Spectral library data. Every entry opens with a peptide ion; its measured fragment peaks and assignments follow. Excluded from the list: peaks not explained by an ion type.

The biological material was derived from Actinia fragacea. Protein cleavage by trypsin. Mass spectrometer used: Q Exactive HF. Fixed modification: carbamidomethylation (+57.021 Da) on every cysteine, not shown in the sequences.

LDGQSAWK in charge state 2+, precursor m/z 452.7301
101.07	9	imm(Q)
129.10	29	y_1-H2O
130.09	22	y_1-NH3
141.07	3	SA-H2O internal
147.11	41	y_1
159.08	3	SA internal
159.09	14	imm(W)
186.09	6	GQ internal
201.12	56	a_2
211.11	4	b_2-H2O
216.10	3	QS internal
229.12	29	b_2
255.11	3	GQS-H2O internal
258.12	3	AW internal
273.12	4	GQS internal
286.14	3	b_3
301.11	5	DGQ internal
315.18	3	y_2-H2O
316.16	5	y_2-NH3
333.19	41	y_2
344.15	5	GQSA internal
388.14	3	DGQS internal
404.23	11	y_3
491.26	30	y_4
602.29	6	y_5-NH3
659.31	4	y_6-NH3
676.34	86	y_6
773.35	12	y_7-H2O
791.36	100	y_7
Conf.: high, 99%

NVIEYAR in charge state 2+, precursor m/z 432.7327
102.06	2	imm(E)
112.09	3	imm(R-NH3)
136.08	27	imm(Y)
158.09	6	y_1-NH3
175.12	23	y_1
186.12	99	a_2
214.12	24	b_2
229.13	4	y_2-NH3
246.16	4	y_2
310.17	4	b_3-NH3
392.19	6	y_3-NH3
409.22	26	y_3
520.25	7	y_4-H2O
538.26	40	y_4
634.32	4	y_5-NH3
651.34	100	y_5
750.41	9	y_6
Conf.: high, 99%

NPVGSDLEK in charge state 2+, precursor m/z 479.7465
102.05	15	imm(E)
129.10	57	y_1-H2O
130.09	25	y_1-NH3
147.11	50	y_1
184.11	15	a_2
195.08	16	b_2-NH3
212.10	13	b_2
242.08	4	GSD-H2O internal
258.14	15	y_2-H2O
260.09	7	GSD internal
276.15	19	y_2
293.16	7	b_3-H2O
294.14	25	b_3-NH3
311.17	15	b_3
351.16	4	b_4-NH3
373.17	6	GSDL internal
389.24	18	y_3
422.72	29	y_8²⁺
438.20	3	b_5-NH3
456.21	6	PVGSD internal
470.73	4	precursor-H2O²⁺
504.26	20	y_4
573.28	3	y_5-H2O
591.30	13	y_5
630.30	8	y_6-H2O
648.32	100	y_6
747.38	45	y_7
844.44	7	y_8
Conf.: high, 99%